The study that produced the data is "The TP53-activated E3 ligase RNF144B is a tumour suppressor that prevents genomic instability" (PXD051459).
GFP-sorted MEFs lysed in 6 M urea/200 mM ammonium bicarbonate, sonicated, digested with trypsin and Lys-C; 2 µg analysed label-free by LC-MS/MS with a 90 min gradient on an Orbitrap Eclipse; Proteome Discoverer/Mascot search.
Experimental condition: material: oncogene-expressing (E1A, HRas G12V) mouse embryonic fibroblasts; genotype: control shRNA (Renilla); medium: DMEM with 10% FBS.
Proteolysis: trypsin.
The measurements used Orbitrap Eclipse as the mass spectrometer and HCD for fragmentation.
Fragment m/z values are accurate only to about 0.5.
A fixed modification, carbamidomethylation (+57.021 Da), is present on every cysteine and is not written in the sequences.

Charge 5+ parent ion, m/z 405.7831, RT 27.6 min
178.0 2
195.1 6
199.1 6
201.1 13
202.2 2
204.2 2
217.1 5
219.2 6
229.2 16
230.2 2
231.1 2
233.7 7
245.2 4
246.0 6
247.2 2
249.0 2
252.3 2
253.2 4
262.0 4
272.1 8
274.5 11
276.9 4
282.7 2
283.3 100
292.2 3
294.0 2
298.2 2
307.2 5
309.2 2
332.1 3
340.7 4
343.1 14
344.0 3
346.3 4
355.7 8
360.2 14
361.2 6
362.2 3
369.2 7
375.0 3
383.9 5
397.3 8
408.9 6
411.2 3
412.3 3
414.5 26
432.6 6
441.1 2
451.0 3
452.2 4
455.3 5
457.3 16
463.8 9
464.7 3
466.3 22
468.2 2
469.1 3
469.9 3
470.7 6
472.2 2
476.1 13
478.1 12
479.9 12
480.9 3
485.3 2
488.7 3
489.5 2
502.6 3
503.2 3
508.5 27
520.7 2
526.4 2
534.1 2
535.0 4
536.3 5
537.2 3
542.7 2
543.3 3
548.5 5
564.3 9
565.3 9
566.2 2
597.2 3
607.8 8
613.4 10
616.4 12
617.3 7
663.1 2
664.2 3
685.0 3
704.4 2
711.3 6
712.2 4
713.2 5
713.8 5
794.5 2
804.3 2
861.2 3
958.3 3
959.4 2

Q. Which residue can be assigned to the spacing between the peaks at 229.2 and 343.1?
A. That is a gap of 113.9, so it matches asparagine (N) (residue mass 114.0).

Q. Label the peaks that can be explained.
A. 272.1 y2 +PR, 283.3 y4(2+) +HR, 414.5 y6(2+) +FD, 479.9 y7(2+) +M, 616.4 y9(2+) +CL, 457.3 y10(3+) +H, 476.1 y11(3+) +G, 508.5 y12(3+) +P, 229.2 b2 +PM, 343.1 b3 +N, 503.2 b4 +C, 478.1 b8(2+), 201.1 a2

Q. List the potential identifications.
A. PMNCPGHCLMFDHRPR
Match probability: 0.99